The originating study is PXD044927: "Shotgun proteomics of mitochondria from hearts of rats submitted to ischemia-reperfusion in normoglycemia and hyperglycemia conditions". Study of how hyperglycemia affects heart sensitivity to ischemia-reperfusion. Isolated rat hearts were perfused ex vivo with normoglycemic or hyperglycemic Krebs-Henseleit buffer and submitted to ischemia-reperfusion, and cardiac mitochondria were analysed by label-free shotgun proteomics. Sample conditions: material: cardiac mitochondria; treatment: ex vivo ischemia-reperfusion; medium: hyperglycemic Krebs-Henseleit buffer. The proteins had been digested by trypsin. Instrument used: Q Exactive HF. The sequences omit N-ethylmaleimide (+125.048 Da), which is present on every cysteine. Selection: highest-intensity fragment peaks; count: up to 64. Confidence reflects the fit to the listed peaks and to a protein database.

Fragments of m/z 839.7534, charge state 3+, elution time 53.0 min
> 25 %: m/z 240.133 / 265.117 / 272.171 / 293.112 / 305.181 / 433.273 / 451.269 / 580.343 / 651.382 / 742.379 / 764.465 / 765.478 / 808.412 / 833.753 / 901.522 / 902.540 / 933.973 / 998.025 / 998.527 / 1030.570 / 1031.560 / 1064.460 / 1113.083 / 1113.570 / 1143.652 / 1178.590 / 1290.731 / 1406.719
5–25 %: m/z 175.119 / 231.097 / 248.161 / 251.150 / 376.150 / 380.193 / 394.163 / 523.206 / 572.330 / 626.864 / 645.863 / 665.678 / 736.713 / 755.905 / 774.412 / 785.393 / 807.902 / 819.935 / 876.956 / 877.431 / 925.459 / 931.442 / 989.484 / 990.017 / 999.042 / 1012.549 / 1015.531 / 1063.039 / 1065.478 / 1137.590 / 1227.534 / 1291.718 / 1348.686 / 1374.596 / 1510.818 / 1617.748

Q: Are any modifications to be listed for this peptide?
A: No modification to report.

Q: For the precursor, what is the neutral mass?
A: The value is 2516.238 Da, the product of (m/z − 1.00728) and 3.

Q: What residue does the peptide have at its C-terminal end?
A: Lysine, written K.

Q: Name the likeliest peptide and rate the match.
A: YETEKNNGAGYFLEHLAFKGTK
Estimated confidence: 99%

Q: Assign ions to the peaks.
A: int(ET) (231.097), y2 (248.161), int(HL) (251.150), a2 (265.117), b2 (293.112), y3 (305.181), b3-H2O (376.150), int(LEH) (380.193), b3 (394.163), y4 (433.273), y8^2 (451.269), b4 (523.206), y10^2 (572.330), y5 (580.343), y11^2 (645.863), y6 (651.382), y20^3 (742.379), y13^2 (755.905), y7 (764.465), y21^3 (785.393), y15^2 (819.935), precursor-H2O^3 (833.753), y16^2 (876.956), y8 (901.522), y17-NH3^2 (925.459), y17^2 (933.973), y18^2 (998.025), y18^2 isotope (998.527), y9-H2O (1012.549), y9 (1030.570), b10 (1064.460), y20^2 (1113.083), y10 (1143.652), b11 (1227.534), y11 (1290.731), b12 (1374.596), y13 (1510.818)